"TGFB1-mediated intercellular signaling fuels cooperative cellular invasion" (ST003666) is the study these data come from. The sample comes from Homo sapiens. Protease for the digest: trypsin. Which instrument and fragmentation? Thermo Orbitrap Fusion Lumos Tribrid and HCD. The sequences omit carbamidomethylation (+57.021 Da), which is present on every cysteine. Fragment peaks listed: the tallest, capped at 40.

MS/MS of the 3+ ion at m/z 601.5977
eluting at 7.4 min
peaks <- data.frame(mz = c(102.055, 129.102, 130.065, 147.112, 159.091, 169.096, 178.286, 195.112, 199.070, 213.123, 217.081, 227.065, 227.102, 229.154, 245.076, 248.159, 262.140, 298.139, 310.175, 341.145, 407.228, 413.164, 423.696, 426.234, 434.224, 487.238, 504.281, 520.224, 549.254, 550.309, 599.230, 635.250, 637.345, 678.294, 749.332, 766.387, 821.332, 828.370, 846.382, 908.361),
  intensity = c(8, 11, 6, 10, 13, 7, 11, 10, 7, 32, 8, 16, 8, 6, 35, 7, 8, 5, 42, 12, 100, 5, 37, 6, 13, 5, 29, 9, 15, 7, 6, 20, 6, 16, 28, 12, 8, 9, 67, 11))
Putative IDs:
* APRPQSEESWDEEDK, confident, 99%
Modified residues: none
Calculated mass: 1801.7755 Da
Mass error: -2.3 ppm
Cleavages seen: 10 of 14
Protein match: Secretogranin-1 (CHGB, P05060)
Residues: 372-386
Taxon: Homo sapiens
Measured neutral mass: 1801.771 Da
Peaks accounted for:
310.18 → b6-H2O 2+
635.25 → y5
159.09 → imm. W
766.39 → b7
908.36 → y7
129.10 → y1-H2O
147.11 → y1
520.22 → y4
262.14 → y2
821.33 → y6
102.06 → imm. E
169.10 → b2
550.31 → b5
637.35 → b6